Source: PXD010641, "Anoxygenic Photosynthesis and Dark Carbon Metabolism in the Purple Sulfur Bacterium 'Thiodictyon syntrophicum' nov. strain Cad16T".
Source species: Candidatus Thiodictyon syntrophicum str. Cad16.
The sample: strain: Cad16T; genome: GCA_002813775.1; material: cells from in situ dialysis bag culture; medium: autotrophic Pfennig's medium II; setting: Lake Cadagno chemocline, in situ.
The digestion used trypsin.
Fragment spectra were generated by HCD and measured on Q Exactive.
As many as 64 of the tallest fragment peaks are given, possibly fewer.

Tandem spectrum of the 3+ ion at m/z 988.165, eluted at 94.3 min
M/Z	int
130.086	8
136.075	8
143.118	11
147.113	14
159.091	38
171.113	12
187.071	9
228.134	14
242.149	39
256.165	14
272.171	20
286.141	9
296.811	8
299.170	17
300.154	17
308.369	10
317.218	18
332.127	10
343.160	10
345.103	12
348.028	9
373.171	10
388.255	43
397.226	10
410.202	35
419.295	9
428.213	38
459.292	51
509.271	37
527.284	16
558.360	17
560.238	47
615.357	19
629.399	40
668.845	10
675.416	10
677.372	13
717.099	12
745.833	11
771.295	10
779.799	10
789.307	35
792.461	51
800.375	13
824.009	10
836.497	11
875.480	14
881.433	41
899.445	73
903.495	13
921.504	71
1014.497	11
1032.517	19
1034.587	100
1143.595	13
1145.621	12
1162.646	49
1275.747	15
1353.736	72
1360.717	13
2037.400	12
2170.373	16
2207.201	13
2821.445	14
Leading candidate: EGLQVGTDVPSM(ox)LDNDLQLEYAVAAGLK, 99%
Chemical formula: C128H208N32O46S
Theoretical neutral mass: 2961.4641 Da
Cleavages seen: 16 of 27
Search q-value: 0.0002
Measured neutral mass: 2961.473 Da
Peak identities:
ion	m/z
y1	147.113
y3	317.218
y4	388.255
y5	459.292
y6	558.360
y7	629.399
y8	792.461
y9	921.504
y10	1034.587
y11	1162.646
y19++	1032.517
b2	187.071
b3	300.154
b4	428.213
b5	527.284
b8	800.375
b9	899.445
y1-NH3	130.086
y9-H2O	903.495
y11-NH3	1145.621
b4-H2O	410.202
b5-H2O	509.271
b9-H2O	881.433
int. GL-CO	143.118
int. GL	171.113
int. QV	228.134
int. LQ	242.149
int. GLQ	299.170
int. PSM(ox)	332.127
int. LDN	343.160
int. DND	345.103
int. VGTD	373.171
int. PSM(ox)LD	560.238
imm. Y	136.075